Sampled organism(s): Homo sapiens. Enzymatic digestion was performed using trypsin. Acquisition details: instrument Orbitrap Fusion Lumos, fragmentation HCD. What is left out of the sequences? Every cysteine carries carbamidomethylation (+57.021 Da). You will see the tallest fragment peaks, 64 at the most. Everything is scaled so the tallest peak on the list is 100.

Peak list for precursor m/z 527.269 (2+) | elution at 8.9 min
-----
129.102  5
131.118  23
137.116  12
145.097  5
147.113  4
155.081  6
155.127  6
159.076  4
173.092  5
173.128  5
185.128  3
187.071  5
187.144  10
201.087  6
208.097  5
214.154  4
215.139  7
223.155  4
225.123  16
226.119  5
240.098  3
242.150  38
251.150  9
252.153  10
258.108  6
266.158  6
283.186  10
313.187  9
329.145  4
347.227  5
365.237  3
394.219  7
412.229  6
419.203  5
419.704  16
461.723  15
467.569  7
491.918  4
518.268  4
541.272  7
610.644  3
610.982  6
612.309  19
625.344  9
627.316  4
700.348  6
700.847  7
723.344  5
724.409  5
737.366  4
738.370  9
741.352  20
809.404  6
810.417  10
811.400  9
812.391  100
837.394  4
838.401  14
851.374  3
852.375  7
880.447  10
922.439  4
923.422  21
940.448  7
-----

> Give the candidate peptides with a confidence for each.
1) LQAEAEEQK(+8.01) (99%)

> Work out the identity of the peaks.
y1 = 155.127; y2 = 283.186; y3 = 412.229; y4 = 541.272; y5 = 612.309; y6 = 741.352; y7 = 812.391; y8 = 940.448; b2 = 242.150; b3 = 313.187; y1-H2O = 137.116; y2-NH3 = 266.158; y3-H2O = 394.219; y6-H2O = 723.344; y8-H2O = 922.439; y8-NH3 = 923.422; y8-H2O++ = 461.723; b2-NH3 = 225.123; a2 = 214.154; prec-H2O++ = 518.268; int(AE-CO) = 173.092; int(AE) = 201.087; int(EQ-H2O) = 240.098; int(EQ) = 258.108; int(QAE) = 329.145

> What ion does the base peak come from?
The peak at m/z 812.391 is assigned to y7, which represents the last 7 residues (AEAEEQK), charge 1+.

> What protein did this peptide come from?
LIM domain only protein 7 (LMO7, Q8WWI1), residues 1363 to 1371.